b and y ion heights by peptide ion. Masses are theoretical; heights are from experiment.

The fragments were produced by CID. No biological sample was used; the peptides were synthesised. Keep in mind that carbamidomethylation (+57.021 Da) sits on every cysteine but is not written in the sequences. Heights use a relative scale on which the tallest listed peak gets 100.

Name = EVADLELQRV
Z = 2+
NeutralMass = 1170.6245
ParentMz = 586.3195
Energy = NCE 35
peak_mz, INTENSITY, label
229.118, 7, b2+
274.187, 22, y2+
300.155, 4, b3+
379.232, 1, y6++
402.246, 30, y3+
415.182, 4, b4+
436.745, 4, y7++
472.264, 8, y8++
515.330, 41, y4+
521.798, 5, y9++
527.780, 100, b9++
528.266, 30, b5+
644.373, 36, y5+
657.309, 8, b6+
757.457, 14, y6+
770.393, 8, b7+
872.484, 11, y7+
898.452, 7, b8+
943.521, 20, y8+
1042.589, 1, y9+
1054.553, 3, b9+
//

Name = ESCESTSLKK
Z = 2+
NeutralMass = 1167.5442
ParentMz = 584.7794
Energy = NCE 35
peak_mz, INTENSITY, label
217.082, 1, b2+
275.208, 2, y2+
332.205, 1, y6++
377.113, 1, b3+
388.292, 1, y3+
475.324, 3, y4+
476.742, 17, y8++
506.155, 6, b4+
511.727, 3, b9++
520.258, 16, y9++
576.372, 100, y5+
593.187, 2, b5+
663.404, 5, y6+
694.235, 2, b6+
792.446, 4, y7+
894.351, 2, b8+
952.477, 2, y8+
1022.446, 6, b9+
1039.509, 1, y9+
//

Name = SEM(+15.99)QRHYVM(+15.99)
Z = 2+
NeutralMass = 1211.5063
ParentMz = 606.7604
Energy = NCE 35
peak_mz, INTENSITY, label
217.082, 1, b2+
265.122, 7, y2+
283.126, 1, y4++
364.117, 1, b3+
393.172, 4, b6++
425.205, 1, y6++
428.185, 5, y3+
474.703, 44, b7++
492.176, 17, b4+
498.723, 13, y7++
524.237, 100, b8++
563.244, 5, y8++
565.244, 23, y4+
648.277, 4, b5+
721.345, 2, y5+
785.336, 12, b6+
948.399, 17, b7+
996.439, 1, y7+
1047.468, 12, b8+
//

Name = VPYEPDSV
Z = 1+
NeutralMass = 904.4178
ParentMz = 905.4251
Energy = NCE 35
peak_mz, INTENSITY, label
320.145, 2, y3+
360.192, 6, b3+
417.198, 61, y4+
489.234, 100, b4+
546.241, 10, y5+
586.287, 2, b5+
701.314, 36, b6+
709.304, 4, y6+
788.346, 23, b7+
806.357, 50, y7+
//

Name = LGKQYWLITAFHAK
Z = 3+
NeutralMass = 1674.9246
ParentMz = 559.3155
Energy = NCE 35
peak_mz, INTENSITY, label
171.113, 1, b2+
178.108, 1, y3++
214.137, 1, b4++
218.150, 2, y2+
251.642, 1, y4++
287.161, 1, y5++
299.208, 4, b3+
337.685, 9, y6++
355.209, 3, y3+
388.708, 7, b6++
394.227, 20, y7++
427.266, 4, b4+
445.250, 25, b7++
450.769, 4, y8++
501.792, 11, b8++
502.277, 38, y4+
543.808, 10, y9++
552.316, 1, b9++
573.314, 30, y5+
587.835, 4, b10++
590.330, 5, b5+
625.340, 3, y10++
661.369, 2, b11++
674.362, 100, y6+
689.369, 5, y11++
729.898, 7, b12++
753.417, 5, y12++
765.417, 5, b13++
776.409, 16, b6+
781.928, 6, y13++
787.446, 42, y7+
889.493, 33, b7+
900.530, 8, y8+
1002.577, 5, b8+
1086.609, 1, y9+
1103.625, 1, b9+
1174.662, 1, b10+
1249.673, 1, y10+
1321.730, 1, b11+
1377.731, 1, y11+
//

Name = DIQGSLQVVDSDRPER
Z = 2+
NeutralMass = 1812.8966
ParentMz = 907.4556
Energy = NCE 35
peak_mz, INTENSITY, label
304.162, 1, y2+
357.177, 1, b3+
401.214, 14, y3+
414.198, 2, b4+
487.239, 2, y8++
501.230, 4, b5+
557.315, 25, y4+
614.314, 13, b6+
657.344, 6, y11++
672.342, 10, y5+
707.352, 2, b13++
729.371, 6, y13++
742.373, 9, b7+
759.374, 41, y6+
793.400, 7, y14++
820.400, 1, b15++
841.441, 18, b8+
849.942, 100, y15++
940.510, 9, b9+
973.470, 2, y8+
1055.537, 8, b10+
1072.538, 2, y9+
1142.569, 7, b11+
1200.597, 1, y10+
1257.596, 4, b12+
1313.681, 1, y11+
1400.713, 1, y12+
1413.697, 5, b13+
1457.734, 1, y13+
1510.750, 1, b14+
1585.793, 1, y14+
1639.792, 5, b15+
1698.877, 1, y15+
//

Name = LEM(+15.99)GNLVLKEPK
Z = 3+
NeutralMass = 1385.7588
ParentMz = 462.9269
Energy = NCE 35
peak_mz, INTENSITY, label
147.113, 1, y1+
243.134, 15, b2+
244.166, 23, y2+
251.155, 1, y4++
307.697, 2, y5++
357.231, 1, y6++
373.208, 2, y3+
390.169, 2, b3+
413.773, 2, y7++
447.191, 1, b4+
470.795, 1, y8++
499.306, 13, y9++
501.303, 3, y4+
507.786, 1, b9++
561.234, 2, b5+
572.823, 100, y10++
614.387, 11, y5+
620.834, 1, b11++
637.345, 37, y11++
674.318, 6, b6+
713.456, 2, y6+
773.386, 2, b7+
826.540, 1, y7+
886.470, 2, b8+
940.583, 1, y8+
997.604, 1, y9+
1014.565, 1, b9+
1143.608, 1, b10+
1144.639, 1, y10+
//

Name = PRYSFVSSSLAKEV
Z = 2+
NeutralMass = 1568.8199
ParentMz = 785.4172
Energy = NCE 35
peak_mz, INTENSITY, label
254.161, 1, b2+
367.208, 1, y7++
375.224, 6, y3+
417.224, 1, b3+
446.261, 4, y4+
460.258, 1, y9++
504.257, 1, b4+
506.248, 1, b9++
559.345, 1, y5+
562.790, 1, b10++
577.309, 1, y11++
598.309, 4, b11++
646.377, 2, y6+
651.325, 5, b5+
662.356, 17, b12++
726.878, 100, b13++
733.409, 3, y7+
736.891, 5, y13++
750.393, 15, b6+
820.441, 5, y8+
837.425, 4, b7+
919.509, 2, y9+
924.457, 4, b8+
1011.489, 4, b9+
1066.578, 1, y10+
1124.573, 23, b10+
1153.610, 1, y11+
1195.611, 44, b11+
1316.673, 2, y12+
1323.706, 4, b12+
1452.748, 1, b13+
//

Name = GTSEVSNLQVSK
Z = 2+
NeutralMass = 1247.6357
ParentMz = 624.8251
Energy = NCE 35
peak_mz, INTENSITY, label
234.145, 14, y2+
246.108, 1, b3+
333.213, 14, y3+
375.151, 13, b4+
388.219, 1, y7++
461.272, 20, y4+
474.219, 16, b5+
502.275, 3, y9++
545.791, 20, y10++
561.251, 7, b6+
574.356, 9, y5+
596.314, 23, y11++
675.294, 1, b7+
688.399, 11, y6+
775.431, 100, y7+
788.378, 6, b8+
874.499, 87, y8+
916.437, 9, b9+
1003.542, 8, y9+
1015.505, 14, b10+
1090.574, 9, y10+
1102.537, 6, b11+
//

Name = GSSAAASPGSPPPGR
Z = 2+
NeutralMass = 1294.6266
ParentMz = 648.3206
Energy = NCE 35
peak_mz, INTENSITY, label
232.093, 1, b3+
232.140, 1, y2+
303.130, 1, b4+
329.193, 3, y3+
374.167, 3, b5+
426.222, 9, y9++
426.246, 9, y4+
445.204, 9, b6+
497.259, 4, y11++
523.299, 92, y5+
532.236, 34, b7+
576.294, 3, y13++
610.331, 8, y6+
667.352, 5, y7+
686.310, 3, b9+
764.405, 100, y8+
773.342, 52, b10+
851.437, 43, y9+
870.395, 4, b11+
922.474, 23, y10+
967.448, 1, b12+
993.511, 5, y11+
1064.501, 1, b13+
1064.548, 1, y12+
1121.522, 2, b14+
//

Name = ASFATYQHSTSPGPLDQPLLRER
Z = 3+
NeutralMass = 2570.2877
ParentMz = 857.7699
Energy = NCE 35
peak_mz, INTENSITY, label
287.177, 3, y4++
304.162, 2, y2+
306.145, 1, b3+
377.182, 4, b4+
392.245, 6, y6++
456.275, 42, y7++
460.263, 7, y3+
478.230, 3, b5+
497.225, 2, b9++
570.330, 2, y9++
573.347, 3, y4+
591.265, 3, b11++
618.857, 3, y10++
641.293, 9, b6+
647.367, 6, y11++
668.302, 5, b13++
686.431, 11, y5+
695.894, 39, y12++
739.410, 19, y13++
769.352, 17, b7+
773.370, 11, b15++
783.484, 22, y6+
789.934, 30, y14++
830.884, 78, b16++
833.450, 96, y15++
894.913, 10, b17++
901.979, 100, y16++
906.410, 13, b8+
911.542, 19, y7+
966.008, 37, y17++
993.442, 5, b9+
999.981, 2, b19++
1026.569, 3, y8+
1047.540, 48, y18++
1056.523, 3, b20++
1094.490, 3, b10+
1098.064, 54, y19++
1133.582, 25, y20++
1134.574, 23, b21++
1139.653, 3, y9+
1181.522, 11, b11+
1199.095, 8, b22++
1207.117, 6, y21++
1236.706, 2, y10+
1250.633, 1, y22++
1278.575, 3, b12+
1293.727, 1, y11+
1335.596, 2, b13+
1432.649, 2, b14+
1578.860, 1, y14+
1660.760, 11, b16+
1788.819, 1, b17+
//